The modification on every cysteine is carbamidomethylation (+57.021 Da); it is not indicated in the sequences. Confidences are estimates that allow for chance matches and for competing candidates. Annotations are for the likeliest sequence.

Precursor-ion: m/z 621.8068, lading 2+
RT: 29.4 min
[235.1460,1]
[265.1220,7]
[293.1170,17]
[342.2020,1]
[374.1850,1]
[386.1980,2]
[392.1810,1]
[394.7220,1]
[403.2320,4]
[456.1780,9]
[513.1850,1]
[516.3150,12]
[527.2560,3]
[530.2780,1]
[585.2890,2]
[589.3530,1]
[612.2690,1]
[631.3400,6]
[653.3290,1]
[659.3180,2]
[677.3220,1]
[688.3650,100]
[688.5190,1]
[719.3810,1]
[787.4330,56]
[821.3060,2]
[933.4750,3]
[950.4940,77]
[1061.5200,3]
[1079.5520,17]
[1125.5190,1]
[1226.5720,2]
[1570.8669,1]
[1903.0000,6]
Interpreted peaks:
| m/z | ion |
|---|---|
| 403.2320 | y3 |
| 516.3150 | y4 |
| 631.3400 | y5 |
| 688.3650 | y6 |
| 787.4330 | y7 |
| 950.4940 | y8 |
| 1079.5520 | y9 |
| 293.1170 | b2 |
| 456.1780 | b3 |
| 612.2690 | b5 |
| 933.4750 | y8-NH3 |
| 1061.5200 | y9-H2O |
| 265.1220 | a2 |
| 342.2020 | DIL internal |
| 392.1810 | EYV internal |
Proposed sequence: YEYVGDILDR
Confidence: near certain
Elemental formula: C56H83N13O19
Backbone bonds with an ion: 7 of 9
Stretches of unproven order: L8-R10

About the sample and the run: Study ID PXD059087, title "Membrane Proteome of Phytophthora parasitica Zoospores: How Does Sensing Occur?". Organism(s): Phytophthora nicotianae. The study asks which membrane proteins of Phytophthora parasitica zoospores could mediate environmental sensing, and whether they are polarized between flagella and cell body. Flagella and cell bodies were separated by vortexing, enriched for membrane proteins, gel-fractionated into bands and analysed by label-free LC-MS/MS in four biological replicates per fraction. The sample: material: zoospore flagella membrane fraction; time: zoospore stage; medium: V8 liquid medium, then 2% water agar for 7 days, zoospores released in water; extract: membrane-enriched (Mem-PER), SDS-PAGE gel band in-gel tryptic digest. Enzymatic digestion was performed using trypsin. The spectra were recorded on timsTOF Pro.